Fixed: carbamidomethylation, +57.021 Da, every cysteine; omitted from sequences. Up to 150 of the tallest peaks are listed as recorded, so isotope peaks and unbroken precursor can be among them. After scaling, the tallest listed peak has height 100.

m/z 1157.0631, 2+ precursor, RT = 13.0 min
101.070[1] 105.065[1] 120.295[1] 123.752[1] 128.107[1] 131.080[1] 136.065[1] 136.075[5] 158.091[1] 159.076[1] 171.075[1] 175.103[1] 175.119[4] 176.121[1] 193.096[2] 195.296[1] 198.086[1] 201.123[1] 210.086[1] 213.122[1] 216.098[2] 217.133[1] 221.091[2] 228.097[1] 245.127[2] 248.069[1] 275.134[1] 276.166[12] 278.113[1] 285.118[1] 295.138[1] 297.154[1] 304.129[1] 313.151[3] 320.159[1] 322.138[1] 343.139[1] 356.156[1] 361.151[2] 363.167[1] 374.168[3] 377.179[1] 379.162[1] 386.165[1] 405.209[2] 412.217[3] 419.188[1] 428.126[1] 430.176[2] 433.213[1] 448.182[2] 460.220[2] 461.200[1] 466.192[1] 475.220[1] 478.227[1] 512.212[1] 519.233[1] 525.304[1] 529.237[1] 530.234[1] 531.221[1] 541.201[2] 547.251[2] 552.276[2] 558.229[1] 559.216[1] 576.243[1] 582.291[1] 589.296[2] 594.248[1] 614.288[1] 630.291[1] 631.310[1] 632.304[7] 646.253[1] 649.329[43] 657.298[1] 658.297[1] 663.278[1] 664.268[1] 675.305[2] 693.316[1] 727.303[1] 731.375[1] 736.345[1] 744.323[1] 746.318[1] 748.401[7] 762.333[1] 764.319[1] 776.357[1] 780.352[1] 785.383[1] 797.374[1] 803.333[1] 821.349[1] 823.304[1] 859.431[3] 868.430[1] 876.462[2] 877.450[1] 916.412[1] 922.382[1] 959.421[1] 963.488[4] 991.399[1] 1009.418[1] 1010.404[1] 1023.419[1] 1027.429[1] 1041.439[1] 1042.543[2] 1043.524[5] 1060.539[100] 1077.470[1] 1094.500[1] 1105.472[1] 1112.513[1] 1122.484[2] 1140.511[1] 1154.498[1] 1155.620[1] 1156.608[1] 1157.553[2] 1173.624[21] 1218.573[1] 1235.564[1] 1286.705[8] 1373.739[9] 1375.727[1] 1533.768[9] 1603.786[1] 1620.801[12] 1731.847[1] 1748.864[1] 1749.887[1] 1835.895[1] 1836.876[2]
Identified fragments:
- y1, 175.119
- y2, 276.166
- y3, 405.209
- y4, 552.276
- y5, 649.329
- y6, 748.401
- y7, 876.462
- y8, 963.488
- y9, 1060.539
- y10, 1173.624
- y11, 1286.705
- y12, 1373.739
- y13, 1533.768
- y14, 1620.801
- y15, 1748.864
- y16, 1835.895
- b3, 320.159
- b4, 377.179
- b5, 478.227
- b7, 693.316
- b8, 780.352
- y1-NH3, 158.091
- y5-NH3, 632.304
- y6-NH3, 731.375
- y7-NH3, 859.431
- y14-NH3, 1603.786
- y15-NH3, 1731.847
- b5-H2O, 460.220
- b6-H2O, 547.251
- b7-H2O, 675.305
- b8-H2O, 762.333
- b11-H2O, 1122.484
- b12-H2O, 1235.564
- internal GT-CO, 131.080
- internal GT, 159.076
- internal GY-CO, 193.096
- internal SQ-H2O, 198.086
- internal SL, 201.123
- internal SQ, 216.098
- internal PF-CO, 217.133
- internal GY, 221.091
- internal PF, 245.127
- internal SC, 248.069
- internal GYG, 278.113
- internal PSQ-H2O, 295.138
- internal YGT-H2O, 304.129
- internal PSQ, 313.151
- internal YGT, 322.138
- internal CSL, 361.151
- internal PFE, 374.168
- internal GYGT, 379.162
- internal PSQV, 412.217
- internal SCSL, 448.182
- internal PFET, 475.220
- Imm-Q, 101.070
- Imm-Y, 136.075
- y1+i, 176.121
Suggested sequence: VGYGTSQSCSLLPSQVPFETR, firm, 99%
PTMs: only the fixed ones
Formula: C100H157N27O34S
Intensity explained: 81%
Backbone bonds with an ion: 18 of 20
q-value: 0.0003

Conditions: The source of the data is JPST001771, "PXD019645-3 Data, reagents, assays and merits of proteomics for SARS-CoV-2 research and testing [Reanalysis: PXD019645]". The enzyme used for digestion was trypsin. The spectra were recorded on Orbitrap Fusion Lumos.